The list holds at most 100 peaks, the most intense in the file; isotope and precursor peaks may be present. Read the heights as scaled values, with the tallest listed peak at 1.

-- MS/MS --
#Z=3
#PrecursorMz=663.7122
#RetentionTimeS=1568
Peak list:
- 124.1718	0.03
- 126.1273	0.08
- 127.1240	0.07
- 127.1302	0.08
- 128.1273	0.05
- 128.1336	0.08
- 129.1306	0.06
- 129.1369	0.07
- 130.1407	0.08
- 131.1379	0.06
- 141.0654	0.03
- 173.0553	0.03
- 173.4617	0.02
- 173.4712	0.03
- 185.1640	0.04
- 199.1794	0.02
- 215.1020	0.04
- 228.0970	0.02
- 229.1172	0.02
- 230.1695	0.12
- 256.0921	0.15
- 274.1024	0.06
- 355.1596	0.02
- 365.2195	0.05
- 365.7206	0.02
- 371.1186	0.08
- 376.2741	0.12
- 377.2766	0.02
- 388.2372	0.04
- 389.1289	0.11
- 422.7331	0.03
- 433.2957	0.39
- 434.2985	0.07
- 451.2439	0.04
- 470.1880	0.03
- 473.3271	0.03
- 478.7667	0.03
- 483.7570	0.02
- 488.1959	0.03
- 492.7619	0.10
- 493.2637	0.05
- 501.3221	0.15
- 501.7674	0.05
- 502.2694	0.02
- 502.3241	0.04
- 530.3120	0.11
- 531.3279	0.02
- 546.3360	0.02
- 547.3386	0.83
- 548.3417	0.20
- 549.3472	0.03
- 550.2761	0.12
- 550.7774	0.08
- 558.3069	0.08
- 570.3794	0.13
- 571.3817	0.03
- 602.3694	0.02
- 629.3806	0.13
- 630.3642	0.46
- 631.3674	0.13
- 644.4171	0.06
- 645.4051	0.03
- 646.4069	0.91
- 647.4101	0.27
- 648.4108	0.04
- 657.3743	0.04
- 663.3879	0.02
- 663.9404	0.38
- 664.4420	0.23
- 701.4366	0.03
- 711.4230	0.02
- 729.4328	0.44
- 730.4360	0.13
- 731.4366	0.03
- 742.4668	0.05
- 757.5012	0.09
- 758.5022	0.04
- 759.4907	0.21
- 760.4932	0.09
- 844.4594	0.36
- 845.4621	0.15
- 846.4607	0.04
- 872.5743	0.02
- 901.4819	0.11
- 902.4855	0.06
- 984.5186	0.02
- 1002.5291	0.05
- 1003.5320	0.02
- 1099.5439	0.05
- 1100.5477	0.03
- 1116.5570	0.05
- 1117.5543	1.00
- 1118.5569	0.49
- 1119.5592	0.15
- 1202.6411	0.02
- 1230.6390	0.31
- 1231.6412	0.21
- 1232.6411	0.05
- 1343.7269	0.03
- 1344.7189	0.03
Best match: [TMT6plex]-GTIEVDGTDLIVNGK[TMT6plex] [near certain]
Modifications: a TMT 6/10/11-plex tag on the N-terminus and a TMT 6/10/11-plex tag on K15
Formula: C81[13C]8H151N19[15N]2O29
Calculated mass: 1988.1196 Da
Precursor error: -2.4 ppm
Matched intensity: 81%
Bond coverage: 13 of 14
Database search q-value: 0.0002
Species: Chaetomium thermophilum
Observed mass: 1988.115 Da
Residues the ladder does not order: G1-T2
Peak annotations:
| m/z | ion |
|---|---|
| 126.1273 | reporter ion |
| 127.1240 | reporter ion |
| 127.1302 | reporter ion |
| 128.1273 | reporter ion |
| 128.1336 | reporter ion |
| 129.1306 | reporter ion |
| 129.1369 | reporter ion |
| 130.1407 | reporter ion |
| 131.1379 | reporter ion |
| 173.0553 | int. DG |
| 215.1020 | int. VD |
| 229.1172 | int. EV |
| 230.1695 | intact tag |
| 256.0921 | int. DGT-H2O |
| 274.1024 | int. DGT |
| 376.2741 | y(1) |
| 377.2766 | y(1) isotope |
| 388.2372 | b(2) |
| 389.1289 | int. DGTD |
| 433.2957 | y(2) |
| 434.2985 | y(2) isotope |
| 473.3271 | a(3) |
| 501.3221 | b(3) |
| 502.3241 | b(3) isotope |
| 530.3120 | y(3)-NH3 |
| 547.3386 | y(3) |
| 548.3417 | y(3) isotope |
| 549.3472 | y(3) 2nd isotope |
| 602.3694 | a(4) |
| 629.3806 | y(4)-NH3 |
| 630.3642 | b(4) |
| 631.3674 | b(4) isotope |
| 646.4069 | y(4) |
| 647.4101 | y(4) isotope |
| 648.4108 | y(4) 2nd isotope |
| 701.4366 | a(5) |
| 711.4230 | b(5)-H2O |
| 729.4328 | b(5) |
| 730.4360 | b(5) isotope |
| 731.4366 | b(5) 2nd isotope |
| 742.4668 | y(5)-NH3 |
| 759.4907 | y(5) |
| 760.4932 | y(5) isotope |
| 844.4594 | b(6) |
| 845.4621 | b(6) isotope |
| 846.4607 | b(6) 2nd isotope |
| 872.5743 | y(6) |
| 901.4819 | b(7) |
| 902.4855 | b(7) isotope |
| 984.5186 | b(8)-H2O |
| 1002.5291 | b(8) |
| 1003.5320 | b(8) isotope |
| 1099.5439 | b(9)-H2O |
| 1100.5477 | b(9)-H2O isotope |
| 1117.5543 | b(9) |
| 1118.5569 | b(9) isotope |
| 1119.5592 | b(9) 2nd isotope |
| 1202.6411 | a(10) |
| 1230.6390 | b(10) |
| 1231.6412 | b(10) isotope |
| 1232.6411 | b(10) 2nd isotope |
| 1343.7269 | b(11) |
| 1344.7189 | b(11) isotope |

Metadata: The biological source of the sample is Thermochaetoides thermophila. Proteolytic enzyme: trypsin. Recorded with HCD fragmentation (instrument: Q Exactive Plus).